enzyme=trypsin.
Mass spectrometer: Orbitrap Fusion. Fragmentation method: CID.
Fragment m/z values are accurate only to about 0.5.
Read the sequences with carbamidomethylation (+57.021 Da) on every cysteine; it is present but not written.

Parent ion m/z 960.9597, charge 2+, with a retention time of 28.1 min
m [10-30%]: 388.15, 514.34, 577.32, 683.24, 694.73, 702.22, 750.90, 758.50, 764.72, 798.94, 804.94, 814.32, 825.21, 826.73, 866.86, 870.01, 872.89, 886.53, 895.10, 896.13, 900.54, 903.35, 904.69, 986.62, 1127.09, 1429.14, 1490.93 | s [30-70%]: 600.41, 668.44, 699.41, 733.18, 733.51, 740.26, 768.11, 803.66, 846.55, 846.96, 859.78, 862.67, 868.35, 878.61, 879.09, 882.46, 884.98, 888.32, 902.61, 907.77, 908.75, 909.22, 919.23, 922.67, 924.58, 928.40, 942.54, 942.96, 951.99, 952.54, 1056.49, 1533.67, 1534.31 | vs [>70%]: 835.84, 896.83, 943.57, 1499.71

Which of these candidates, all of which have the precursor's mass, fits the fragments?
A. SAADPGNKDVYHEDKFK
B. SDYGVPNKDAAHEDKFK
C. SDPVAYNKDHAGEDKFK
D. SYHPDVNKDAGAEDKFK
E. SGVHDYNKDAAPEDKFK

D
Matched b and y ions: 6 for A, 6 for B, 5 for C, 10 for D and 3 for E.

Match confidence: almost certain, 99%
Annotation: 388.15 -> b3 | 600.41 -> b5 | 699.41 -> b6 | 758.50 -> y14-H2O^2 | 814.32 -> b15^2 | 835.84 -> y15^2 | 951.99 -> prec-H2O^2 | 1056.49 -> b9 | 1499.71 -> b14 | 1533.67 -> y14